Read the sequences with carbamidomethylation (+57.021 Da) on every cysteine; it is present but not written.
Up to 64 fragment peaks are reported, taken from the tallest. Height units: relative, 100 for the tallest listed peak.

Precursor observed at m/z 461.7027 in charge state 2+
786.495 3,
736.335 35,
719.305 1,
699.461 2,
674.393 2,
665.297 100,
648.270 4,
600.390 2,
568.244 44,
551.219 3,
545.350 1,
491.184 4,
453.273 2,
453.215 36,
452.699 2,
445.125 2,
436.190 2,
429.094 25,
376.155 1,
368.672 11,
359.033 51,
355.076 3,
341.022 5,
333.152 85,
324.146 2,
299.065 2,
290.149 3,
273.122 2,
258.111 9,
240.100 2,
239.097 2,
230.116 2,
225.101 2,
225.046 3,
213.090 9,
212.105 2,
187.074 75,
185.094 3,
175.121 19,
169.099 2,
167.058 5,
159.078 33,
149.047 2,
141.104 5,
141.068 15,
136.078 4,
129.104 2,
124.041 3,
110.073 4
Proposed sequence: GEAPDYDR (0.99)
Modifications: none; Mass error: +8.7 ppm; Backbone bonds with an ion: 6 of 7; Protein match: Glutathione S-transferase Mu 3 (GSTM3, P21266); Position in protein: 40-47; Protein's organism: Homo sapiens; Residues the ladder does not order: G1-E2
Ions assigned:
y1: 175.121
y2: 290.149
y3: 453.215
y4: 568.244
y5: 665.297
y5²⁺: 333.152
y6: 736.335
y6²⁺: 368.672
b2: 187.074
b3: 258.111
y2-NH3: 273.122
y3-NH3: 436.190
y4-NH3: 551.219
y5-NH3: 648.270
y5-H2O²⁺: 324.146
y6-NH3: 719.305
b3-H2O: 240.100
a2: 159.078
a3: 230.116
p-H2O²⁺: 452.699
internal AP-CO: 141.104
internal AP: 169.099
internal PD-CO: 185.094
internal PD: 213.090
internal PDY: 376.155
internal PDYD: 491.184
immonium Y: 136.078

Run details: The specimen is from Homo sapiens. Fragmentation by HCD.